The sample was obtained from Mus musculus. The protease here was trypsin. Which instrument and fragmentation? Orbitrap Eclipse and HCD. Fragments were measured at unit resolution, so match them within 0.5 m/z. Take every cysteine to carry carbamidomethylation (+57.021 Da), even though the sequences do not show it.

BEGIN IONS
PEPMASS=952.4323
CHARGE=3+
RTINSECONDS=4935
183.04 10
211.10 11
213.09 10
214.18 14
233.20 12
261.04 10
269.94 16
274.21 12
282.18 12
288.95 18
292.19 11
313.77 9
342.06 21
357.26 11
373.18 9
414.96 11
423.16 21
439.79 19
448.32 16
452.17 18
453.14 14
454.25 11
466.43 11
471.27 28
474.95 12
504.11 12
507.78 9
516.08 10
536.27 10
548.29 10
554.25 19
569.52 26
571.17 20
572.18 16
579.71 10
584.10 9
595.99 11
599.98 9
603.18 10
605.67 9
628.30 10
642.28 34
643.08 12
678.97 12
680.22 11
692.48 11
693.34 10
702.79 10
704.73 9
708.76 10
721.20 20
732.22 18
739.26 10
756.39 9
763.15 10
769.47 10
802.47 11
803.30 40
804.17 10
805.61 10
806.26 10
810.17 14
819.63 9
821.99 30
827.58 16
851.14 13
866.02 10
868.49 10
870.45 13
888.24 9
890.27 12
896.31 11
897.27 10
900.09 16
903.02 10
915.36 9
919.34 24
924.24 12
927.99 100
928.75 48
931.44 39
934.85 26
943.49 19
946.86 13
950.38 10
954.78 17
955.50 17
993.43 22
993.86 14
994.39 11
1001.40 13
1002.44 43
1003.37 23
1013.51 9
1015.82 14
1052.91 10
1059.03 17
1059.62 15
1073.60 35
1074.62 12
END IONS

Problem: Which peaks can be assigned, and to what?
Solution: 927.99 -> y17++, 1002.44 -> y9+, 803.30 -> y7+, 931.44 -> y8+, 1073.60 -> y10+, 642.28 -> y12++, 821.99 -> y15++, 1003.37 -> y9+ iso1, 993.43 -> y18++, 732.22 -> y6+, 1059.03 -> y19++, 1001.40 -> b8+, 870.45 -> b7+ or y16-H2O++, 1074.62 -> y10+ iso1, 804.17 -> y7+ iso1, 739.26 -> b6+

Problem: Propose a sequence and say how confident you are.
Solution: SSLCQYMMPDEETPLAAQAYGLSHR
Confidence: 0.99

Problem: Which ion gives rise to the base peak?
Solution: m/z: 927.99 | Ion: y17++ | Description: the last 17 residues (PDEETPLAAQAYGLSHR), charge 2+

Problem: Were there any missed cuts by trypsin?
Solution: Missed cleavages: none.